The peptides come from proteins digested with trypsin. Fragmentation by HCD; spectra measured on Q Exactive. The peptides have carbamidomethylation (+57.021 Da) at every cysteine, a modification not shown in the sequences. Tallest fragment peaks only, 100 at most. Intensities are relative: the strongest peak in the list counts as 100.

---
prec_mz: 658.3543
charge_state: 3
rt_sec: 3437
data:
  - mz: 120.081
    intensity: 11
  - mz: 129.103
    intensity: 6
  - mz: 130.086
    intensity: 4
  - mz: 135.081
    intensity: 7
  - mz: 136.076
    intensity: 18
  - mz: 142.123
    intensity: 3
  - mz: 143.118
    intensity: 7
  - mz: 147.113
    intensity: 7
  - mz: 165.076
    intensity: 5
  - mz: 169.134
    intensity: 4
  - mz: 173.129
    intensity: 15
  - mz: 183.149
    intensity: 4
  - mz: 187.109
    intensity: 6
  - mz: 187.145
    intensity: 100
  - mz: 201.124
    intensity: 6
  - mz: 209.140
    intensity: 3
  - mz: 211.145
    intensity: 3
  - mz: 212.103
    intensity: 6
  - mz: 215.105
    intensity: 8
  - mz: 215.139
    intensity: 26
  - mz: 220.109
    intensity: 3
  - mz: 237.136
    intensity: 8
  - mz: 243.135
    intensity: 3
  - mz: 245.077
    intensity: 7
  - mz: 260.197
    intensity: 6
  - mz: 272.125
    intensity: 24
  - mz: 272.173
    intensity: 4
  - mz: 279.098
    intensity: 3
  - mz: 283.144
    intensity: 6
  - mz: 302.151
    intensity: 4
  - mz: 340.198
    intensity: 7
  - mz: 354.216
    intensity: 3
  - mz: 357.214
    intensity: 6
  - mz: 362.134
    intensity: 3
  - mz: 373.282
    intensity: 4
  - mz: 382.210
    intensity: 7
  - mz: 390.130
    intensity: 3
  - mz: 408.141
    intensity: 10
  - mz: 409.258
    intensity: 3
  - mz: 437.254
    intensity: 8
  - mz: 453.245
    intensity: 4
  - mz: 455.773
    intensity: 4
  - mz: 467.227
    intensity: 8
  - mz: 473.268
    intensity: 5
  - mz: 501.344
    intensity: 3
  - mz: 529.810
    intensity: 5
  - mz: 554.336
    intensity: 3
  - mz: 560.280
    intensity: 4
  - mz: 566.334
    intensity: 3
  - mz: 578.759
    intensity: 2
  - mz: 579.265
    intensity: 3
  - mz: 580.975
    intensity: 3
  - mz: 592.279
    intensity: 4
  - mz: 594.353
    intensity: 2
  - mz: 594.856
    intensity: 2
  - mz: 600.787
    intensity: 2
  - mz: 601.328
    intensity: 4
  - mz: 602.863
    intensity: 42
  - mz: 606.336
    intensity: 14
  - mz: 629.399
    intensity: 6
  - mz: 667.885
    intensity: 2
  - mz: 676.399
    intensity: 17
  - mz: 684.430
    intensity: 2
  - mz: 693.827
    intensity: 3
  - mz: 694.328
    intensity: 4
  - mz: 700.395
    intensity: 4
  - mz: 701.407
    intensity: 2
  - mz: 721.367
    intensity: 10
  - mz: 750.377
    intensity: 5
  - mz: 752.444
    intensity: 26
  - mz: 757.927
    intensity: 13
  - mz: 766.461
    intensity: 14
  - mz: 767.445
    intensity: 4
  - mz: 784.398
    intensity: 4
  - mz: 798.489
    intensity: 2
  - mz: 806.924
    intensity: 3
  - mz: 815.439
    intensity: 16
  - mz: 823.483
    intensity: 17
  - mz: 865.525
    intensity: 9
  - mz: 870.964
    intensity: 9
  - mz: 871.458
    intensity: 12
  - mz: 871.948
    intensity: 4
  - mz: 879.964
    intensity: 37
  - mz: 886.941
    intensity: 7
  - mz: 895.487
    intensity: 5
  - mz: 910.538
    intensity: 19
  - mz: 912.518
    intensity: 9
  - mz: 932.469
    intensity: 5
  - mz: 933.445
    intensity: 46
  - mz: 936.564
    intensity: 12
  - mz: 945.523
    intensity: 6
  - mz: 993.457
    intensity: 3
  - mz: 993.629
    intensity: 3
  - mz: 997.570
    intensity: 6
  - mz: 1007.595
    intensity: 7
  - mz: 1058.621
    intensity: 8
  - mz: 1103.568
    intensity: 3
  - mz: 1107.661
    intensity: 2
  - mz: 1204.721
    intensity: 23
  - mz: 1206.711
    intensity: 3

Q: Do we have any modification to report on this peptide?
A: No modification to report.

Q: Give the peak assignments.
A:
120.08 F immonium
129.10 y1-H2O
130.09 y1-NH3
136.08 Y immonium
147.11 y1
187.15 y3²⁺
209.14 int VH-CO
212.10 int PN
215.14 b2
237.14 int VH
243.14 int LE
245.08 int ED
260.20 y2
279.10 int DY
340.20 int PNK
373.28 y3
390.13 int EDY-H2O
408.14 int EDY
501.34 y4
554.34 y9²⁺
594.35 y10-NH3²⁺
594.86 y10-NH3²⁺ 13C
602.86 y10²⁺
629.40 y5
667.89 y11-NH3²⁺
676.40 y11²⁺
757.93 y12²⁺
766.46 y6
806.92 y13-NH3²⁺
815.44 y13²⁺
865.53 y7
870.96 y14-H2O²⁺
871.46 y14-NH3²⁺
879.96 y14²⁺
993.63 y8
1107.66 y9
1204.72 y10

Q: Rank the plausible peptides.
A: TLEDYFPNKVHQQLIK
Confidence: 0.99
Alternative assignments: -